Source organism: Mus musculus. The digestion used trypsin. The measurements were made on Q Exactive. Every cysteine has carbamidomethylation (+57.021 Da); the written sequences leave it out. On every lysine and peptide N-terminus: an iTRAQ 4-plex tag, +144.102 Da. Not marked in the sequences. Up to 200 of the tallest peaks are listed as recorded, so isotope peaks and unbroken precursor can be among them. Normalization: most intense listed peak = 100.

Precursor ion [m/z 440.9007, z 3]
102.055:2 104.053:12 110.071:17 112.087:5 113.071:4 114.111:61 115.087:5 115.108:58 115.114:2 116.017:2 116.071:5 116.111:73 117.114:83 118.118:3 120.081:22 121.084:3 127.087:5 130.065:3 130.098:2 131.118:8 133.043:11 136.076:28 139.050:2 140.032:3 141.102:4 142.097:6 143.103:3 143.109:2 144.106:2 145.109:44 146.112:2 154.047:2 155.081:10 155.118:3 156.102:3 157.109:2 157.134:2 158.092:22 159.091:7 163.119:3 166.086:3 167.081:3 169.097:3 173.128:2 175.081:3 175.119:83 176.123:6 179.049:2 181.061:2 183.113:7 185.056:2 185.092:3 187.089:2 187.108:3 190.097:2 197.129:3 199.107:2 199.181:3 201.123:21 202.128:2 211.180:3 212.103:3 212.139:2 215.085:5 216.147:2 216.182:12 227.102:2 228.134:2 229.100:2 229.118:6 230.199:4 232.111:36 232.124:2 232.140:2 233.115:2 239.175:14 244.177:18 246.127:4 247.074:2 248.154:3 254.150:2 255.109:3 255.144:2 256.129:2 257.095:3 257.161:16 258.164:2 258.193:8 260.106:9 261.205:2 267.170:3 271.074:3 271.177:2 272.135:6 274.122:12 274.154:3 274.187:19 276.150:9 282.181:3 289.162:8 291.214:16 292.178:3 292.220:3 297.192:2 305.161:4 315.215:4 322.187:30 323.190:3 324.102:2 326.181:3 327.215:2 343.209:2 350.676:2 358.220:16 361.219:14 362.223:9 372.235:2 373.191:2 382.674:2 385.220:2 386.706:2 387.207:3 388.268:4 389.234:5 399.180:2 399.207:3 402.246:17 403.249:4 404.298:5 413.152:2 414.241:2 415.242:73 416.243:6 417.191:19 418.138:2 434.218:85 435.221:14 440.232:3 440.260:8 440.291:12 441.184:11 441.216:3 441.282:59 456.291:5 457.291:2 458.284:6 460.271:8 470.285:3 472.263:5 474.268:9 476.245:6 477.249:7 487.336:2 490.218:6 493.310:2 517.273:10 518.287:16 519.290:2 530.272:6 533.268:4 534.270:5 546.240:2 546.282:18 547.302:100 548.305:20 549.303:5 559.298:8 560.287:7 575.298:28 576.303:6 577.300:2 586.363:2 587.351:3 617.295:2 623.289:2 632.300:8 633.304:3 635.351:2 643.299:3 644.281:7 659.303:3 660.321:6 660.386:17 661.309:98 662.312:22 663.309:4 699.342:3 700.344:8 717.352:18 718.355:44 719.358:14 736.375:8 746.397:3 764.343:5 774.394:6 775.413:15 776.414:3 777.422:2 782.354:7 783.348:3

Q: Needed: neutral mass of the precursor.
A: The neutral mass is 1319.680 Da, from (m/z − 1.00728) × 3.

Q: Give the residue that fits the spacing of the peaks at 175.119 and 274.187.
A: Difference 99.068, in line with valine (V) (residue mass 99.068).

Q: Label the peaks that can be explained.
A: 175.119 (y1 +R), 274.187 (y2 +V), 434.218 (y3 +C), 547.302 (y4 +L), 274.154 (y4++), 660.386 (y5 +I), 775.413 (y6 +D), 244.177 (b1 +V), 358.220 (b2 +N), 415.242 (b3 +G), 546.282 (b4 +M), 661.309 (b5 +D), 774.394 (b6 +I), 157.109 (y1-H2O), 158.092 (y1-NH3), 257.161 (y2-NH3), 417.191 (y3-NH3), 530.272 (y4-NH3), 322.187 (y5-NH3++), 643.299 (b5-H2O), 644.281 (b5-NH3), 216.182 (a1), 518.287 (a4), 746.397 (a6), 201.123 (int(DI-CO)), 229.118 (int(DI)), 232.111 (int(CV-CO)), 246.127 (int(LC-CO)), 247.074 (int(MD)), 260.106 (int(CV)), 274.122 (int(LC)), 373.191 (int(LCV)), 387.207 (int(ILC)), 418.138 (int(NGMD)), 104.053 (imm(M)), 112.087 (imm(R-NH3)), 133.043 (imm(C(cam))), 145.109 (intact tag), 114.111 (reporter ion), 115.108 (reporter ion), 115.114 (reporter ion), 116.111 (reporter ion), 117.114 (reporter ion), 118.118 (reporter ion isotope), 146.112 (intact tag isotope), 176.123 (y1 isotope), 202.128 (int(DI-CO) isotope), 233.115 (int(CV-CO) isotope), 258.164 (y2-NH3 isotope), 416.243 (b3 isotope), 435.221 (y3 isotope), 519.290 (a4 isotope), 548.305 (y4 isotope), 549.303 (y4 2nd isotope), 662.312 (b5 isotope), 776.414 (y6 isotope), 777.422 (y6 2nd isotope)

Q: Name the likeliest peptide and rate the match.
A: VNGMDILCVR, 99%

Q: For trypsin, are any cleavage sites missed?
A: Missed sites: 0.